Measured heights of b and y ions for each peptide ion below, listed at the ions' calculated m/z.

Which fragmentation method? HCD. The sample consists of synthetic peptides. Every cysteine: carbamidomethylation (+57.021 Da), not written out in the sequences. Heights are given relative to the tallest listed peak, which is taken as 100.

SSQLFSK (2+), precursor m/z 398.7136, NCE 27
147.113	34	y1+
175.071	57	b2+
234.145	69	y2+
303.130	11	b3+
311.682	5	y5++
355.198	11	y6++
381.213	70	y3+
416.214	6	b4+
494.297	100	y4+
563.282	1	b5+
622.356	88	y5+
709.388	49	y6+

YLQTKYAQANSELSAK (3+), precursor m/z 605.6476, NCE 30
147.113	13	y1+
218.150	13	y2+
277.155	55	b2+
305.182	29	y3+
405.213	14	b3+
418.266	21	y4+
498.761	3	b8++
534.280	2	b9++
547.309	12	y5+
634.341	41	y6+
655.341	31	y12++
705.865	61	y13++
748.384	60	y7+
769.894	100	y14++
797.419	4	b6+
819.421	62	y8+
826.436	56	y15++
868.456	8	b7+
947.479	26	y9+
996.515	3	b8+
1018.516	32	y10+
1181.580	42	y11+
1181.595	42	b10+
1309.675	9	y12+

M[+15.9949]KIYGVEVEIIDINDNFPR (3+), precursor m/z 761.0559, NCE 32
175.119	13	y1+
272.172	36	y2+
276.138	6	b2+
389.222	10	b3+
419.212	12	b7++
468.747	14	b8++
533.268	48	b9++
533.283	48	y4+
552.278	8	y9++
552.285	8	b4+
609.307	5	b5+
648.310	17	y5+
708.375	22	b6+
762.353	60	y6+
837.417	48	b7+
875.437	49	y7+
936.486	27	b8+
990.464	100	y8+
1065.529	48	b9+
1103.548	60	y9+
1178.613	18	b10+
1216.632	16	y10+
1345.675	8	y11+

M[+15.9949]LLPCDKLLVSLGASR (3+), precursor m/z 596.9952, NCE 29
175.119	2	y1+
252.150	1	y5++
261.127	25	b2+
262.151	1	y2+
295.666	1	y6++
333.188	3	y3+
345.201	1	y7++
374.211	38	b3+
390.210	28	y4+
437.712	2	b7++
494.254	7	b8++
503.294	10	y5+
522.332	1	y10++
550.796	4	b9++
579.846	1	y11++
590.326	42	y6+
600.330	2	b10++
631.294	1	b5+
643.846	2	b11++
659.861	5	y12++
689.394	27	y7+
700.388	1	b12++
708.387	100	y13++
728.899	1	b13++
746.321	1	b6+
764.929	28	y14++
802.478	14	y8+
821.471	2	y15++
874.416	3	b7+
915.562	5	y9+
987.500	7	b8+
1043.657	2	y10+
1100.584	5	b9+
1158.684	2	y11+
1199.653	1	b10+
1286.685	1	b11+
1318.715	1	y12+

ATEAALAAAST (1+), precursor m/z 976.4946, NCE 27
173.092	3	b2+
207.098	2	y2+
278.135	1	y3+
302.135	12	b3+
349.172	1	y4+
373.172	24	b4+
420.209	5	y5+
444.209	58	b5+
533.293	7	y6+
557.293	67	b6+
604.330	1	y7+
628.330	98	b7+
675.367	1	y8+
699.367	100	b8+
770.404	48	b9+
857.436	11	b10+